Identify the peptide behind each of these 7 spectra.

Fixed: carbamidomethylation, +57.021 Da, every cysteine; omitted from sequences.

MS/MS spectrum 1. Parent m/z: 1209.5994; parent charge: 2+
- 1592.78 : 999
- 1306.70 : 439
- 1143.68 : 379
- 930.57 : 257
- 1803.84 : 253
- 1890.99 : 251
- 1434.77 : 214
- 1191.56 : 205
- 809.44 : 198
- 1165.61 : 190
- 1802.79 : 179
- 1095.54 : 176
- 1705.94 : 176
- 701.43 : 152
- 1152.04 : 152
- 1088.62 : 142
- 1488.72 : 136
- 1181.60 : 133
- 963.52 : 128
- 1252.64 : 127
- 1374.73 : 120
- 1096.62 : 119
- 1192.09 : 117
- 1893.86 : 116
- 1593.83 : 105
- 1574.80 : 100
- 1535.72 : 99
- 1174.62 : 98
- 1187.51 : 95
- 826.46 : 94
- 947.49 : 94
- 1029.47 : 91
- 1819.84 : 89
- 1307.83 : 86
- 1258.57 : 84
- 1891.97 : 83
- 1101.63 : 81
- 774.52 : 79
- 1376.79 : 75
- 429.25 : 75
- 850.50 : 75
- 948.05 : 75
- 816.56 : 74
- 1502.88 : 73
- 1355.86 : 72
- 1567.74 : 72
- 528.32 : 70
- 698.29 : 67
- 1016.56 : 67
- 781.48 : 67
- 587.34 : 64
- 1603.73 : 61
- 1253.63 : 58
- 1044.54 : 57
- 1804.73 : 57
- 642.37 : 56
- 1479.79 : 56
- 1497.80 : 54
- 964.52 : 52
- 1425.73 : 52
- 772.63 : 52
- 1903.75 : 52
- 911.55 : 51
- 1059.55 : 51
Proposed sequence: NQWVANIGTQYNVNDWLQVR (very strong)
Mass error: -1.4 ppm
Marked peaks: b3 at 429.25, b4 at 528.32, y5 at 701.43, b7-NH3 at 809.44, y6 at 816.56, b7 at 826.46, y7 at 930.57, y8 at 1029.47, y18^2 at 1088.62, b10-NH3 at 1095.54, b10-NH3 iso1 at 1096.62, y9 at 1143.68, b11-NH3 at 1258.57, y10 at 1306.70, y10 iso1 at 1307.83, y11 at 1434.77, b13 at 1488.72, y12 at 1535.72, y13-H2O or a14 at 1574.80, y13 at 1592.78, y13 iso1 at 1593.83, y14 at 1705.94, y15 at 1819.84, y16 at 1890.99, y16 iso1 at 1891.97

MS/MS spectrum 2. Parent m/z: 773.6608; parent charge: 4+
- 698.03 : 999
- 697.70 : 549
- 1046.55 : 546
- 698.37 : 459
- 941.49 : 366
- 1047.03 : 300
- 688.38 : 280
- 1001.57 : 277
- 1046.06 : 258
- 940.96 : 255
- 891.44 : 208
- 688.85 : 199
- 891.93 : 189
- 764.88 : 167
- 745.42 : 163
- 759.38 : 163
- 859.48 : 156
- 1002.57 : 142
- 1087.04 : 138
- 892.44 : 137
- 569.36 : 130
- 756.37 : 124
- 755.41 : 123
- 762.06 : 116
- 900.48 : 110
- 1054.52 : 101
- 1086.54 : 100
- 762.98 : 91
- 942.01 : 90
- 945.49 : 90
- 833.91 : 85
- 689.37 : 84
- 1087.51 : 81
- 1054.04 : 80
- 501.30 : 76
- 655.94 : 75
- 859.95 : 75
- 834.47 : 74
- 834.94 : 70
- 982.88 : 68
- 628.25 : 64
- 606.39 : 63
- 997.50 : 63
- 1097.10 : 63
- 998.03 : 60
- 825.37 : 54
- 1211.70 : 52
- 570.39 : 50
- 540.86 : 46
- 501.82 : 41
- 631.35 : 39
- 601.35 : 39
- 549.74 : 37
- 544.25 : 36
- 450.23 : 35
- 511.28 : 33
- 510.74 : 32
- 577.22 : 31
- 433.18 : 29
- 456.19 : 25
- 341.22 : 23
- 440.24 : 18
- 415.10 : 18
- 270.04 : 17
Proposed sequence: KLVDLPSFTPIVDQYGNAIVKIDDSDTK (very strong)
Mass error: +0.5 ppm; Organism: Acidithiobacillus caldus
Marked peaks: b3 at 341.22, y4-NH3 at 433.18, y4 at 450.23, b4 at 456.19, b9^2 at 501.30, y9^2 at 510.74, b5 at 569.36, b5 iso1 at 570.39, b11^2 at 606.39, b12^2 at 655.94, y13^2 at 688.38, y19^3 at 698.03, y15^2 at 833.91, y16^2 at 891.44, b8 at 900.48, y17^2 at 940.96, y18^2 at 997.50, b9 at 1001.57, b9 iso1 at 1002.57, y19^2 at 1046.06, b20^2 at 1086.54, b11 at 1211.70

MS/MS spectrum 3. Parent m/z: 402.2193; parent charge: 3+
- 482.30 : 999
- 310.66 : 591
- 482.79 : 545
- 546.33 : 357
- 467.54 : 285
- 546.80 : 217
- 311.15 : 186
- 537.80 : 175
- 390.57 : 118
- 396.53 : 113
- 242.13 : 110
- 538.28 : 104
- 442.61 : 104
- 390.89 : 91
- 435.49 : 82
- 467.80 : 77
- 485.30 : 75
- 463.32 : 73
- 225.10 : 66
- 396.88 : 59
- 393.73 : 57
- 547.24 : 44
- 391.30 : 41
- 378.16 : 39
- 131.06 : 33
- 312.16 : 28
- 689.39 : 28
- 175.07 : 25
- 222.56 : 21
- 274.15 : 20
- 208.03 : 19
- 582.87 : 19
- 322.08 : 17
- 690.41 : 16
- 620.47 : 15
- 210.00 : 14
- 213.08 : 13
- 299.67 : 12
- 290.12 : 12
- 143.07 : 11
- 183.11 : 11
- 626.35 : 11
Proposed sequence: LQDRIEQFR (very strong)
Mass error: +0.0 ppm; Organism: Acidithiobacillus caldus
Marked peaks: y1 at 175.07, b2-NH3 at 225.10, b2 at 242.13, b6^2 at 378.16, parent-H2O^3 at 396.53, b7^2 at 442.61, y7^2 at 482.30, y8^2 at 546.33

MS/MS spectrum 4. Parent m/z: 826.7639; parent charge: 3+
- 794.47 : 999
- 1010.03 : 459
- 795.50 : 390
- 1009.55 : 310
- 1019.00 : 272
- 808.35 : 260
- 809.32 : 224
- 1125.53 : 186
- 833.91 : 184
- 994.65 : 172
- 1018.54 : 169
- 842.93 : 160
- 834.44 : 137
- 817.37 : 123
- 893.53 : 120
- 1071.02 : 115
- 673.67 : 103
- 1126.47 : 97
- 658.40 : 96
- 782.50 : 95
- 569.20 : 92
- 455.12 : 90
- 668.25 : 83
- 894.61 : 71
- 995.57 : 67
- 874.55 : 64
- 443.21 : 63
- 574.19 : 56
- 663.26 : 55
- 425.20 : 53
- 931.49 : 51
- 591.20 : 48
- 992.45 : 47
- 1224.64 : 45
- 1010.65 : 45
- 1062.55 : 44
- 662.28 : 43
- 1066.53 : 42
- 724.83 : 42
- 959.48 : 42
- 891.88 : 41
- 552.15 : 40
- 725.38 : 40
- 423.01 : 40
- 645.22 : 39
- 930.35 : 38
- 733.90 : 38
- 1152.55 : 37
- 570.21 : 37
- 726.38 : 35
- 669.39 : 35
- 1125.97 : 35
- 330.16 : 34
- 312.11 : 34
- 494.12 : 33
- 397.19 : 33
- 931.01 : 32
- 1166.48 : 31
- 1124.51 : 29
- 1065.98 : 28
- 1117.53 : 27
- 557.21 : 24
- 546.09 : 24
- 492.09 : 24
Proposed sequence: ESLLPELASAGEESATVPFLVYR (strong)
Mass error: +0.4 ppm; Organism: Acidithiobacillus caldus
Marked peaks: b3-H2O at 312.11, b3 at 330.16, b4-H2O at 425.20, b4 at 443.21, b7 at 782.50, y6 at 794.47, y6 iso1 at 795.50, b17-H2O^2 at 833.91, b17^2 at 842.93, y7 at 893.53, y7 iso1 at 894.61, y8 at 994.65, y8 iso1 at 995.57, y19-H2O^2 at 1009.55, y19^2 at 1019.00, b21^2 at 1071.02

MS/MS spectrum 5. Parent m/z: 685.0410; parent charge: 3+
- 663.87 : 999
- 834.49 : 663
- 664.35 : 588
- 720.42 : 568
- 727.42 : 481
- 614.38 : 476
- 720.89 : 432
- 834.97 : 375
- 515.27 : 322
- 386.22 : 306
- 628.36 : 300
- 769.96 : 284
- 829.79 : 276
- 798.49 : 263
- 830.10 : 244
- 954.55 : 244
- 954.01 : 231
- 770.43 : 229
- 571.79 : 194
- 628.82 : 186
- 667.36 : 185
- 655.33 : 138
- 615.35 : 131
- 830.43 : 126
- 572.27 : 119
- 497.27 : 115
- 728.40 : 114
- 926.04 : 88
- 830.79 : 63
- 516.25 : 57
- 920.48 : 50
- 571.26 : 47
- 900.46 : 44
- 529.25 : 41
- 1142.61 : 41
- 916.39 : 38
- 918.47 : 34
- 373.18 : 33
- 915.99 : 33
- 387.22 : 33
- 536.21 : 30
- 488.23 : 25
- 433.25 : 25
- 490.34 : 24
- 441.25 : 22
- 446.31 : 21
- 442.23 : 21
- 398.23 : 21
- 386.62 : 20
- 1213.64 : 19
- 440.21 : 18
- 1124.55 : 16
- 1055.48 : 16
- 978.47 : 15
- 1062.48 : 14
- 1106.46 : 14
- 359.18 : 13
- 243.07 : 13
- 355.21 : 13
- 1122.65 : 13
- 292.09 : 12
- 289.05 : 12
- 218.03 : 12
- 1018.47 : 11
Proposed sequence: NVWRTDLDAALALVEPAAK (very strong)
Mass error: +0.4 ppm; Organism: Acidithiobacillus caldus
Marked peaks: y4 at 386.22, b6^2 at 386.62, y5-H2O at 497.27, y5 at 515.27, y5 iso1 at 516.25, b9^2 at 536.21, b10^2 at 571.79, y6 at 614.38, y6 iso1 at 615.35, b11^2 at 628.36, b12-NH3^2 or b12-H2O^2 at 655.33, b12^2 at 663.87, b13^2 at 720.42, y7 at 727.42, y7 iso1 at 728.40, b14^2 at 769.96, y8 at 798.49, b15^2 at 834.49, b17^2 at 918.47, y17^2 at 920.48, b18^2 at 954.01, b10 at 1142.61

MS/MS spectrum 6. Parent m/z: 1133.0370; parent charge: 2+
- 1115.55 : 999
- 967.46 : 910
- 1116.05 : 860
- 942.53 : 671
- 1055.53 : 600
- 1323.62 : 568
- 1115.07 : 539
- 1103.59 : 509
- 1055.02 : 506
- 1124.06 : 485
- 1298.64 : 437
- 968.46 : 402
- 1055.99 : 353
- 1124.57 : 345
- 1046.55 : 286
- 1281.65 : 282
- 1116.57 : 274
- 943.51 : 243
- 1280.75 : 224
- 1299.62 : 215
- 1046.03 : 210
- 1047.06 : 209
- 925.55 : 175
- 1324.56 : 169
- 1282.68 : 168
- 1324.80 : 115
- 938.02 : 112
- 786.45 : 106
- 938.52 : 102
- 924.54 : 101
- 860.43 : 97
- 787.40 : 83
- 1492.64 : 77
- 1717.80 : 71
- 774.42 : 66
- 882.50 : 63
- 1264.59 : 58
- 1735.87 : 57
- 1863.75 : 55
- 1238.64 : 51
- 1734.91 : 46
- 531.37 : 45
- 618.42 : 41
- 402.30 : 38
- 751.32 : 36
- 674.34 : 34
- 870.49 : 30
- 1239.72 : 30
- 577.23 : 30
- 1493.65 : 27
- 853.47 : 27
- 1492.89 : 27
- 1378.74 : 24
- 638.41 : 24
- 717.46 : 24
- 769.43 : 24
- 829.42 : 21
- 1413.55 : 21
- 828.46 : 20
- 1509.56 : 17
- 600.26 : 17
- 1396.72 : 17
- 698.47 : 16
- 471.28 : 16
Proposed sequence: FGGEARAYDQIDNAPEERAR (strong)
Mass error: +1.1 ppm; Organism: Acidithiobacillus caldus
Marked peaks: y3 at 402.30, y4 at 531.37, b6-H2O at 600.26, b6 at 618.42, y7 at 828.46, y8-H2O at 924.54, y8-NH3 at 925.55, y16^2 at 938.02, y8 at 942.53, y8 iso1 at 943.51, b9 at 967.46, b9 iso1 at 968.46, b19^2 at 1046.03, parent-H2O^2 at 1124.06, y11-H2O at 1280.75, y11-NH3 at 1281.65, y11-NH3 iso1 at 1282.68, y11 at 1298.64, y11 iso1 at 1299.62, b12 at 1323.62, b12 iso1 at 1324.56, y12-NH3 at 1396.72, y12 at 1413.55, b16-NH3 at 1717.80, b16 at 1734.91, b16 iso1 at 1735.87, b17 at 1863.75

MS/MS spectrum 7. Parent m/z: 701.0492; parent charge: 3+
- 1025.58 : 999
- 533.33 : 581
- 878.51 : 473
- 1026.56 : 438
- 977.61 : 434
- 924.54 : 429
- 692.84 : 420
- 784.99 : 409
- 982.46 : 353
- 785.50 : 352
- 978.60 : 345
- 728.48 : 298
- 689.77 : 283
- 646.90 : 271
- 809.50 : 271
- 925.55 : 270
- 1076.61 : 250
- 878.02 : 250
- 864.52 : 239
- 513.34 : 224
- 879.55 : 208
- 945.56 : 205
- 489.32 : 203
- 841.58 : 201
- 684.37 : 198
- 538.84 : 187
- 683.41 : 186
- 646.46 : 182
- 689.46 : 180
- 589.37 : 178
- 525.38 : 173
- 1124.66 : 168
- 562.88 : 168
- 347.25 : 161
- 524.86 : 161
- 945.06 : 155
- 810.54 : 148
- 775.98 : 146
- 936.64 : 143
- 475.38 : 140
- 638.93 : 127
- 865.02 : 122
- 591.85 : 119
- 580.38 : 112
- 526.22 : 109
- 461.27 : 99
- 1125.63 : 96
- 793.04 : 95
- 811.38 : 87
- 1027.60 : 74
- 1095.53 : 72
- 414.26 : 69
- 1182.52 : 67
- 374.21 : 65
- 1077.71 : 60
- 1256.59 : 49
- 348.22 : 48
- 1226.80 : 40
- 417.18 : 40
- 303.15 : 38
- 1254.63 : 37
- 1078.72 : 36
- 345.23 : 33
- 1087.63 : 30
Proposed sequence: VLTDHQIGLVTDYLWSLK (very strong)
Mass error: +0.1 ppm; Organism: Acidithiobacillus caldus
Marked peaks: y3 at 347.25, b9^2 at 489.32, y8^2 at 513.34, y4 at 533.33, b10^2 at 538.84, y9^2 at 562.88, b11-H2O^2 at 580.38, b11^2 at 589.37, y5 at 646.46, b12^2 at 646.90, b13^2 at 728.48, b14-H2O^2 at 775.98, b14^2 at 784.99, y6 at 809.50, y6 iso1 at 810.54, b8 at 864.52, b15^2 at 878.02, y7 at 924.54, y7 iso1 at 925.55, y16^2 at 945.06, b9 at 977.61, b9 iso1 at 978.60, y8 at 1025.58, y8 iso1 at 1026.56, b10 at 1076.61, b10 iso1 at 1077.71, y9 at 1124.66, y9 iso1 at 1125.63

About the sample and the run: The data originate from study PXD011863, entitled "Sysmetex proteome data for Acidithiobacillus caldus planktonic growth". Species sampled: Acidithiobacillus caldus. Protease for the digest: trypsin. The instrument used was LTQ Orbitrap Elite. Fragment masses are of low resolution, good to about 0.5 m/z.